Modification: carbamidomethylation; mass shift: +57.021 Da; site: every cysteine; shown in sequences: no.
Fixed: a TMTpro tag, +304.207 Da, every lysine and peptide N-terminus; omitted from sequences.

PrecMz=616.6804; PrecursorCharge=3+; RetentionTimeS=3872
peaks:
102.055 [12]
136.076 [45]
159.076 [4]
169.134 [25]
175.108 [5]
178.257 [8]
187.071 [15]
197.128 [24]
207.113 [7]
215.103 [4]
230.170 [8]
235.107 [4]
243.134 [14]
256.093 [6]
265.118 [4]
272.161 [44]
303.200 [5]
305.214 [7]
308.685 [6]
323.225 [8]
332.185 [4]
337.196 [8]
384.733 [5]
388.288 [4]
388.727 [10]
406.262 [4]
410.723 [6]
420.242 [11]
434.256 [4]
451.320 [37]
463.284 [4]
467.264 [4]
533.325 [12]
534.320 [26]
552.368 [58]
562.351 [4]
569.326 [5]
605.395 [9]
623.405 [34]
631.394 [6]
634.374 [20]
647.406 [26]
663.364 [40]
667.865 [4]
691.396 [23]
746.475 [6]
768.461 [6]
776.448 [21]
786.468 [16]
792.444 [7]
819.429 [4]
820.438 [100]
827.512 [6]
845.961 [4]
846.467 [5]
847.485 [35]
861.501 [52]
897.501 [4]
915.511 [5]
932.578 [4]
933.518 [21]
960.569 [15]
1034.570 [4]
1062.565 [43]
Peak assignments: 451.320 [y1 +K]; 552.368 [y2 +T]; 623.405 [y3 +A]; 786.468 [y4 +Y]; 915.511 [y5 +E]; 420.242 [b1 +D]; 533.325 [b2 +I]; 634.374 [b3 +T]; 691.396 [b4 +G]; 820.438 [b5 +E]; 933.518 [b6 +L]; 1062.565 [b7 +E]; 605.395 [y3-H2O]; 303.200 [y3-H2O 2+]; 768.461 [y4-H2O]; 384.733 [y4-H2O 2+]; 897.501 [y5-H2O]; 792.444 [a5]; 1034.570 [a7]; 159.076 [TG internal]; 187.071 [GE internal]; 207.113 [YA-CO internal]; 235.107 [YA internal]; 243.134 [EL internal]; 272.161 [ITG internal]; 102.055 [imm E]; 136.076 [imm Y]; 305.214 [cleaved tag]
Suggested sequence: DITGELEYATK
Conf.: 99%
Next best: n/a
Elemental formula: C70[13C]14H136N14[15N]4O27 | Calculated mass: 1847.0173 Da | Precursor error: +1.1 ppm | Bond coverage: 10 of 10 | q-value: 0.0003 | From protein: PITH domain-containing protein 1 (Pithd1, Q8BWR2) | Protein's organism: Mus musculus

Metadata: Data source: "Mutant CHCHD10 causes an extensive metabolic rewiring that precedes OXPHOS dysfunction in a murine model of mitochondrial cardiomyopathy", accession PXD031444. Sample: Mus musculus. Sample conditions: material: heart. Proteolysis was carried out with trypsin. MS/MS on Orbitrap Fusion Lumos, fragmentation by HCD.